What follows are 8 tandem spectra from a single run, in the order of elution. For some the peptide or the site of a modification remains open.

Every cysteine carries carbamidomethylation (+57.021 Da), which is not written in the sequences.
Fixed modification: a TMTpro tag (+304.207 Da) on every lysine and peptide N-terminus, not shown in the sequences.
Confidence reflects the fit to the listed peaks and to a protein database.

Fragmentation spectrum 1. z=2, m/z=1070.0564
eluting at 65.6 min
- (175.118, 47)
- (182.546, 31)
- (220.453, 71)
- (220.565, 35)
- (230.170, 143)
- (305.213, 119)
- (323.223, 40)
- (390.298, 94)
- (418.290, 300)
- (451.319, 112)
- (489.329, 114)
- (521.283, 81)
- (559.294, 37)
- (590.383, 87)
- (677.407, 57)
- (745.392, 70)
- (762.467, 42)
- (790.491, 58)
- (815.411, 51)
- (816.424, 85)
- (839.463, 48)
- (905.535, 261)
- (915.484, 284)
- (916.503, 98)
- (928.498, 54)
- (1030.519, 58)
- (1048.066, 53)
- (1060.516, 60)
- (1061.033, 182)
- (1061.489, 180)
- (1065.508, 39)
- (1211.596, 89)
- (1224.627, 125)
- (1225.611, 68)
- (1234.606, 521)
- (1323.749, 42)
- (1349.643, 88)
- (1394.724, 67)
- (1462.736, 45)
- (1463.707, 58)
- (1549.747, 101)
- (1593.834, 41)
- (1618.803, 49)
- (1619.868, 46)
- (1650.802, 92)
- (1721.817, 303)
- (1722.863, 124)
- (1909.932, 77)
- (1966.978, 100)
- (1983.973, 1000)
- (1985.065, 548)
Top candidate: IATSLDGFDVASVQQQR
Estimated confidence: 99%
Other possibilities: none
Mods: only the fixed ones
Elemental formula: C86[13C]7H152N24[15N]2O31
Calculated mass: 2138.1292 Da
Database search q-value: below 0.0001
Annotated peaks: 1234.606 y11 | 1721.817 y16 | 418.290 b1 | 915.484 y8 | 905.535 b6 | 1224.627 b9 | 305.213 intact tag | 489.329 b2 | 1549.747 y14 | 390.298 a1 | 1650.802 y15 | 1349.643 y12 | 590.383 b3 | 816.424 y7 | 745.392 y6 | 1394.724 b11 | 1030.519 y9 | 790.491 b5 | 677.407 b4 | 175.118 y1 | 1462.736 y13 | 559.294 y4

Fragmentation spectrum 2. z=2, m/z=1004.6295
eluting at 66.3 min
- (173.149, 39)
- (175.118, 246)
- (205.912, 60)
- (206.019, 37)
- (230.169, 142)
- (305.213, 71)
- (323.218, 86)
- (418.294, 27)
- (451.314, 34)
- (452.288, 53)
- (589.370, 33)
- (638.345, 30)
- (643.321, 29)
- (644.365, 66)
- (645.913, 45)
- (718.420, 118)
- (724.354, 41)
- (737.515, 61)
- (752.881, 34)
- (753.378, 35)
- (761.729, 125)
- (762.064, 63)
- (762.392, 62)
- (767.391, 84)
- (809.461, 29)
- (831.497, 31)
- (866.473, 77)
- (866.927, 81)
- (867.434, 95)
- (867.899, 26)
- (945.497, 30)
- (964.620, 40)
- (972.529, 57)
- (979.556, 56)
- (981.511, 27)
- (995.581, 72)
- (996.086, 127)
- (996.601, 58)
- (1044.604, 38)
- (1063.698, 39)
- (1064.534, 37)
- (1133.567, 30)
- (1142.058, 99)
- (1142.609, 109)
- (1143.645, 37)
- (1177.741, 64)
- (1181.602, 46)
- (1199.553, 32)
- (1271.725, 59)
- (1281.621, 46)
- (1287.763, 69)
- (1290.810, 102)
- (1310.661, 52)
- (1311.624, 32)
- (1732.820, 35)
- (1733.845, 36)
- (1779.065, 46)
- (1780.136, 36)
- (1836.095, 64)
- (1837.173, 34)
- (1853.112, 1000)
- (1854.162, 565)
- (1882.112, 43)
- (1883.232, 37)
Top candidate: KQVVNIPSFIVR
Estimated confidence: 90%
Other possibilities: none
Mods: only the fixed ones
Elemental formula: C81[13C]14H160N20[15N]4O22
Calculated mass: 2007.2490 Da
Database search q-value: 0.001
Annotated peaks: 175.118 y1 | 718.420 y6 | 1290.810 b6 | 305.213 intact tag | 1177.741 b5 | 737.515 b1 | 1271.725 y11 | 645.913 b6^2+ | 964.620 b3 | 1063.698 b4 | 1044.604 y9 | 831.497 y7

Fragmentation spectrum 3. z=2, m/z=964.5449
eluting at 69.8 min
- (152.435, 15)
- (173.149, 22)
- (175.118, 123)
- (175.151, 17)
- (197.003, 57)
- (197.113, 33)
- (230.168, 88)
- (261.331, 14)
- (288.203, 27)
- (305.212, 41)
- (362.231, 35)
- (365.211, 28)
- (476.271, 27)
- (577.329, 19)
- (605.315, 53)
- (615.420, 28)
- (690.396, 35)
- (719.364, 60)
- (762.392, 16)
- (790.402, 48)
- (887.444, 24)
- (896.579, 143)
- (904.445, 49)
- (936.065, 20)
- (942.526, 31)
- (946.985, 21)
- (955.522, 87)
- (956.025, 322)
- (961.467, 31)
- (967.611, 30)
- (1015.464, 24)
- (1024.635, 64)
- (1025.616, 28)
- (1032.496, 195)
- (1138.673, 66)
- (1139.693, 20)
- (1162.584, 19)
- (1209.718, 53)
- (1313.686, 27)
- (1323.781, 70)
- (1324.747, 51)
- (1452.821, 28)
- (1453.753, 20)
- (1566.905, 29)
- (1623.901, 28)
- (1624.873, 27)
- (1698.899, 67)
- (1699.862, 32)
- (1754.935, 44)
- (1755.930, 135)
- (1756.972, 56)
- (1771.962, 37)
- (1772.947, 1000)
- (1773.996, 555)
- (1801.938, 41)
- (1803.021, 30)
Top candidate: GNENANGAPAITLLIR
Estimated confidence: 99%
Other possibilities: none
Mods: only the fixed ones
Elemental formula: C77[13C]7H143N23[15N]2O26
Calculated mass: 1927.0812 Da
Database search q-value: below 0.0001
Annotated peaks: 956.025 p-NH3^2+ | 1032.496 b8 | 896.579 y8 | 175.118 y1 | 955.522 p-H2O^2+ | 1323.781 y13 | 1138.673 y11 | 1024.635 y10 | 719.364 b4 | 605.315 b3 | 1209.718 y12 | 904.445 b6 | 790.402 b5 | 305.212 intact tag | 362.231 b1 | 961.467 b7 | 967.611 y9 | 615.420 y5 | 1452.821 y14 | 1313.686 b11 | 476.271 b2 | 288.203 y2 | 1015.464 b8-NH3 | 577.329 a3

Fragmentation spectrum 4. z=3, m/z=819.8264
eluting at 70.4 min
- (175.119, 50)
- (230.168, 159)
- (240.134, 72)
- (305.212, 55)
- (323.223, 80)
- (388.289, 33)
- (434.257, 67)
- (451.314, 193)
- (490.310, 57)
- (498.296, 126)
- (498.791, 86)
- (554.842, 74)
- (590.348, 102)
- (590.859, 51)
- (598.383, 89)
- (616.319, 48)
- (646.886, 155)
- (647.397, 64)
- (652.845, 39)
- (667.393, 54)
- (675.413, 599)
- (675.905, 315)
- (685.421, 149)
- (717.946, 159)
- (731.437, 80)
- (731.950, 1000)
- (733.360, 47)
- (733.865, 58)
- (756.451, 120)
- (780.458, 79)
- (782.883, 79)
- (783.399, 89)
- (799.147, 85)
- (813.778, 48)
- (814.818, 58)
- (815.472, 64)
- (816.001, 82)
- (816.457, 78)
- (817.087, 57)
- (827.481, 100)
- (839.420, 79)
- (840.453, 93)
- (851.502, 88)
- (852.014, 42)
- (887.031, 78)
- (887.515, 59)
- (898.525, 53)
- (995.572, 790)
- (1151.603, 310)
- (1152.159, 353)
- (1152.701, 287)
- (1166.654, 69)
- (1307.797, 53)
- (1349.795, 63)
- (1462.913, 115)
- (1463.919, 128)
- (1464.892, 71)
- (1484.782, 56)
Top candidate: ELKEALGIPAAASFK
Estimated confidence: 65%
Other possibilities: ELKEALGLPAAASFK (confidence 30%)
The I/L forms fit the peaks equally well.
Annotated peaks under the best match: 731.950 b8^2+ | 995.572 y7 | 675.413 b7^2+ | 451.314 y1 | 685.421 y3 | 1463.919 b8 iso1 | 498.296 y7^2+ | 756.451 y4 | 1462.913 b8 | 827.481 y5 | 598.383 y2 | 851.502 b11^2+ | 816.001 b10^2+ | 887.031 b12^2+ | 554.842 b4^2+ | 240.134 int PAA | 434.257 b1 | 1349.795 y11 | 305.212 intact tag | 667.393 y3-H2O | 898.525 y6

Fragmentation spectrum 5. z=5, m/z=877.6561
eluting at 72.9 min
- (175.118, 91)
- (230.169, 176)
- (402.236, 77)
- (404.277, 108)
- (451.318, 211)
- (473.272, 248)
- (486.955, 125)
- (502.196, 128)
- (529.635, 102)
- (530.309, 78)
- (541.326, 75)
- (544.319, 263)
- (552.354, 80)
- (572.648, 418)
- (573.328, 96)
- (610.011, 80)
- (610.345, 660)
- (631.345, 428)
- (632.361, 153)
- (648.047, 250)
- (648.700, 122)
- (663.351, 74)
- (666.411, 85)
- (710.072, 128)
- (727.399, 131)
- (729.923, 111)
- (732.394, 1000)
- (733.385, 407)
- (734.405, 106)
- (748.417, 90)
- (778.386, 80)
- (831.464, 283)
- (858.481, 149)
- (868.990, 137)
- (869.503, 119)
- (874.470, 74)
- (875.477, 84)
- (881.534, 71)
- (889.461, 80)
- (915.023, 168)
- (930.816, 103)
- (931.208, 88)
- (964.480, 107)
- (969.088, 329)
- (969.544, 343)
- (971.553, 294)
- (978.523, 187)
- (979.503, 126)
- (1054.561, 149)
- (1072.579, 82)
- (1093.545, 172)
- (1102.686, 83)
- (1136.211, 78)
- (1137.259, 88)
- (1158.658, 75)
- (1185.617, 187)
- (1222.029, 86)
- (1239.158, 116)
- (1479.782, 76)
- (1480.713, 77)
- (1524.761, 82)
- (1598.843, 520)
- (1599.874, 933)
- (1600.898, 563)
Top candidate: VHLAEKGDGAELIWDKDDPSAMDFVTSAANLR
Estimated confidence: 90%
Other possibilities: none
Mods: only the fixed ones
Elemental formula: C175[13C]21H310N44[15N]6O60S
Calculated mass: 4383.2991 Da
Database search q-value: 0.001
Annotated peaks: 732.394 y7 | 610.345 b12^3+ | 631.345 y6 | 572.648 b11^3+ | 971.553 b13^2+ | 831.464 y8 | 544.319 y5 | 648.047 b13^3+ | 473.272 y4 | 978.523 y9 | 1093.545 y10 | 915.023 b12^2+ | 858.481 b11^2+ | 710.072 b14^3+ | 502.196 int PSAMD | 486.955 b8^3+ | 729.923 b8^2+ | 404.277 b1 | 734.405 int WDK | 529.635 b10^3+ | 175.118 y1 | 748.417 b15^3+ | 778.386 int DKDD | 402.236 y3 | 541.326 b2

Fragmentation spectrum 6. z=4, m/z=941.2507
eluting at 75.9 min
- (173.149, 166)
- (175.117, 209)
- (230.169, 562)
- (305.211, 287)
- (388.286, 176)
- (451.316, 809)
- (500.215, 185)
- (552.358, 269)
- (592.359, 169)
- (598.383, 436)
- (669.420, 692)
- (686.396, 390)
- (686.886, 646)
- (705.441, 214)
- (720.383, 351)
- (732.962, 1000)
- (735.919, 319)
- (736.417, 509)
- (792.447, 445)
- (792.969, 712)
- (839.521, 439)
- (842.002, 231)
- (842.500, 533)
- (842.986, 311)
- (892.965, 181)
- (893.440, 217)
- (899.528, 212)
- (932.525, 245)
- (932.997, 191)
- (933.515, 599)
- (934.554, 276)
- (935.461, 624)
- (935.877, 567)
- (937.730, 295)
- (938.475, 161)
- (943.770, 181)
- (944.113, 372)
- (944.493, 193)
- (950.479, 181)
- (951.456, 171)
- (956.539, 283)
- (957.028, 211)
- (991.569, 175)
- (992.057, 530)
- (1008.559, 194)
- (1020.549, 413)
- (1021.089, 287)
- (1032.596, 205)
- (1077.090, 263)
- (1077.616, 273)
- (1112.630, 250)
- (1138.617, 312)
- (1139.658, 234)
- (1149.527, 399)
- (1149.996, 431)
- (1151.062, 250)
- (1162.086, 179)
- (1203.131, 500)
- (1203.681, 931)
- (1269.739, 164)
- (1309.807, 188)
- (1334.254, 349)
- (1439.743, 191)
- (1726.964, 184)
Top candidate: SSILLDVKPWDDETDMAKLEECVR
Estimated confidence: 60%
Other possibilities: another sequence or form (confidence 40%)
Annotated peaks: 732.962 b8^2+ | 1149.527 y16^2+ | 720.383 y9^2+ | 305.211 intact tag | 705.441 b4 | 175.117 y1 | 1439.743 y9 | 592.359 b3

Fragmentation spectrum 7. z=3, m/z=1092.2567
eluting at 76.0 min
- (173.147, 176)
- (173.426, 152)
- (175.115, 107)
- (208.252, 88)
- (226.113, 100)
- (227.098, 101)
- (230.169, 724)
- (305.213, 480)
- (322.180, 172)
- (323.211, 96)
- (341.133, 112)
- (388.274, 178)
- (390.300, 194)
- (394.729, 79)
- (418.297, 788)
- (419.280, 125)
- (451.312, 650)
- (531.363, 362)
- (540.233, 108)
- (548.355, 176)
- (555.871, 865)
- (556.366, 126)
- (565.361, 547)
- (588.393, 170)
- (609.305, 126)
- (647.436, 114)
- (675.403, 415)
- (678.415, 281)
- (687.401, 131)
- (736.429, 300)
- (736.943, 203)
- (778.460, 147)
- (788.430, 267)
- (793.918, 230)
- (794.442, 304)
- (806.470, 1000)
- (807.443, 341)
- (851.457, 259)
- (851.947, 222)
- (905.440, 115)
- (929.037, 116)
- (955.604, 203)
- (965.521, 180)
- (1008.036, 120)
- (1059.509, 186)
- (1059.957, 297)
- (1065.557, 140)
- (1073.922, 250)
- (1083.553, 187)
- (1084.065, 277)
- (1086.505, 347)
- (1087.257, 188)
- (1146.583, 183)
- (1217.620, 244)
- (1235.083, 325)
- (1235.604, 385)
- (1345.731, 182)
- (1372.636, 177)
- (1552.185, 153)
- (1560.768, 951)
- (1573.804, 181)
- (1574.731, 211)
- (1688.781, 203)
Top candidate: LLGSMPENAQIDDDVFDKINK
Estimated confidence: 90%
Other possibilities: none
Mods: only the fixed ones
Elemental formula: C126[13C]21H239N29[15N]6O45S
Calculated mass: 3273.7737 Da
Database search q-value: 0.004
Annotated peaks: 806.470 b5 | 555.871 y4^2+ | 418.297 b1 | 451.312 y1 | 565.361 y2 | 305.213 intact tag | 678.415 y6-NH3^2+ | 1217.620 b9 | 390.300 a1 | 1146.583 b8 | 1345.731 b10 | 1573.804 b12 | 965.521 y11^2+ | 588.393 b3 | 540.233 int PENAQ

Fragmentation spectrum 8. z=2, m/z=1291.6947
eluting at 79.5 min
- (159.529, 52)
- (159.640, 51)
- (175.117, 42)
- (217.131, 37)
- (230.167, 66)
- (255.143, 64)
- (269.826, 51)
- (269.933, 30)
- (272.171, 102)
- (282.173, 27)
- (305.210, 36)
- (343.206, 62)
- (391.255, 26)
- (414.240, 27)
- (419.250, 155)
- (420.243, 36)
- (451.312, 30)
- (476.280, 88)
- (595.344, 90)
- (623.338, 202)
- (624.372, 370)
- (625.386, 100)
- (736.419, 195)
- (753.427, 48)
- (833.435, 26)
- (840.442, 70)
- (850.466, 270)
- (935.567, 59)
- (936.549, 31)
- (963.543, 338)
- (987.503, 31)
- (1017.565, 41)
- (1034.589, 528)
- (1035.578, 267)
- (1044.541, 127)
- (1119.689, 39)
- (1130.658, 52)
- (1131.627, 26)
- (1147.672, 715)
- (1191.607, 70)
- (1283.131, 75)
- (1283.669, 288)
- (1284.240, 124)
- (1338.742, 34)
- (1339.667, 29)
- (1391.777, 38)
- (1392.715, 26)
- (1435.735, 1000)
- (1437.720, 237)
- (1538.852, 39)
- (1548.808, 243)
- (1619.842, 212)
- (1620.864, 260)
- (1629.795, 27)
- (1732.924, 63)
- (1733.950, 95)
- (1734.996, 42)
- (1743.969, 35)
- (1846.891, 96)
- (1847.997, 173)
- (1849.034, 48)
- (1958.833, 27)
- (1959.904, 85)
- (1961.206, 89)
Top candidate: NGFLNLALPFFGFSEPLAAPR
Estimated confidence: 99%
Other possibilities: none
Mods: only the fixed ones
Elemental formula: C118[13C]7H185N27[15N]2O30
Calculated mass: 2581.4018 Da
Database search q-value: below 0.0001
Annotated peaks: 1435.735 y13 | 1147.672 b8 | 1034.589 b7 | 624.372 y6 | 963.543 b6 | 850.466 b5 | 1548.808 y14 | 1619.842 y15 | 623.338 b3 | 736.419 b4 | 419.250 b1 | 1044.541 y10 | 272.171 y2 | 595.344 a3 | 476.280 b2 | 840.442 y8 | 1191.607 y11 | 255.143 y2-NH3 | 1732.924 y16 | 343.206 y3 | 1130.658 b8-NH3 | 753.427 y7 | 175.117 y1 | 1017.565 b7-NH3 | 1538.852 b11 | 1391.777 b10 | 305.210 intact tag | 987.503 y9 | 414.240 y4 | 391.255 a1 | 833.435 b5-NH3

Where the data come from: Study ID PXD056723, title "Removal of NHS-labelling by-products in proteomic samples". The study's record names Homo sapiens and Bos taurus. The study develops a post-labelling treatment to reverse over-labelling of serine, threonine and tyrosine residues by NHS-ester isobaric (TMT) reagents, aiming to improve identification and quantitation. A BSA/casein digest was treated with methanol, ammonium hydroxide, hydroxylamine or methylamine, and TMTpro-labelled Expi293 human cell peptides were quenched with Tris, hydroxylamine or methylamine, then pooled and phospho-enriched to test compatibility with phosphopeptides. Enzyme: trypsin. Run on Orbitrap Ascend, fragmented with HCD.